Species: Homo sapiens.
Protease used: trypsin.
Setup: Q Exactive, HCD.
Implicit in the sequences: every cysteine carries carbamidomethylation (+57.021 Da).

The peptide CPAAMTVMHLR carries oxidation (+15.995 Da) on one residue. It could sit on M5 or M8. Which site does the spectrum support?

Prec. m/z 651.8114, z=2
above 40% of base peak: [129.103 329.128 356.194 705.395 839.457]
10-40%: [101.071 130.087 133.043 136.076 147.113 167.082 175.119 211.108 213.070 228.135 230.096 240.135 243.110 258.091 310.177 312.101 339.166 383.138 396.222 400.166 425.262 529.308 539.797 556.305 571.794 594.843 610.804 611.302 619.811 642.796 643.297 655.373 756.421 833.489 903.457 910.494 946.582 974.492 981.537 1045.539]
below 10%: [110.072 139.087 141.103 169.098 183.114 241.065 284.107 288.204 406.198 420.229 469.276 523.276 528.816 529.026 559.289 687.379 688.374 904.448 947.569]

The evidence from y4 at 556.305, y5 at 655.373 and y6 at 756.421 fits M5 and not M8. The position is M5, as in CPAAM[Oxidation]TVMHLR.

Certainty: 0.99
Assignments: 110.072 = immonium H; 133.043 = a1; 175.119 = y1; 230.096 = a2; 240.135 = int(PAA); 258.091 = b2; 288.204 = y2; 329.128 = b3; 400.166 = b4; 425.262 = y3; 539.797 = y10-CH4SO 2+; 556.305 = y4; 571.794 = y10 2+; 619.811 = prec-CH4SO 2+; 643.297 = prec-NH3 2+; 655.373 = y5; 756.421 = y6; 839.457 = y7-CH4SO; 903.457 = y7; 910.494 = y8-CH4SO; 974.492 = y8; 981.537 = y9-CH4SO; 1045.539 = y9